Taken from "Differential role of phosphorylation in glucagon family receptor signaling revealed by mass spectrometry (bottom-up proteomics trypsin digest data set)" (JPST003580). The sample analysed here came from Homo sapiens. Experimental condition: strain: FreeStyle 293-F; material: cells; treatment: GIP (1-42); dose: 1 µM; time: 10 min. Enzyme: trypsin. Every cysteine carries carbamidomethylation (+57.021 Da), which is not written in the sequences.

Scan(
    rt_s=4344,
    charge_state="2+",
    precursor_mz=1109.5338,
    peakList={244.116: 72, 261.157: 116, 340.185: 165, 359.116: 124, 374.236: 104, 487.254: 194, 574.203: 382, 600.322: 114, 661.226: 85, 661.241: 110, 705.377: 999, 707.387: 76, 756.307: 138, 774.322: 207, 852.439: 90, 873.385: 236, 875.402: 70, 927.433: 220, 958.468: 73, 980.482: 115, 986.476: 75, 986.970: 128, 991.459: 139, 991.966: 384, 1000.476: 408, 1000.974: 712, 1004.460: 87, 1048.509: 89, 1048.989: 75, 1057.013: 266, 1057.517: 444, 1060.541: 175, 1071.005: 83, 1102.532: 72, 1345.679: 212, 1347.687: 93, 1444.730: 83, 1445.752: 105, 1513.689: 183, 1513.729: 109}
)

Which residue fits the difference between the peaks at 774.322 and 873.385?
Gap: 99.063 | Match: valine (V) | Residue mass: 99.068

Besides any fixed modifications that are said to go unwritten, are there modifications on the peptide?
No.

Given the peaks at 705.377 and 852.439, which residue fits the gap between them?
The peaks are 147.062 apart, matching phenylalanine (F) with residue mass 147.068.

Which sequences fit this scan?
NEDSQSIVWVHAFPELFLS - almost certain, 99%

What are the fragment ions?
705.377,y6
1000.974,b17^2 iso1
1057.517,b18^2 iso1
1000.476,b17^2
991.966,b17-17^2
574.203,b5
1057.013,b18^2
873.385,b8
1345.679,y11
774.322,b7
487.254,FPEL internal
1513.689,b13
1060.541,y9
340.185,PEL internal
991.459,b17-18^2
756.307,b7-18
359.116,b3
261.157,LF internal
661.241,b6
852.439,y7
1048.509,b18-17^2
1444.730,y12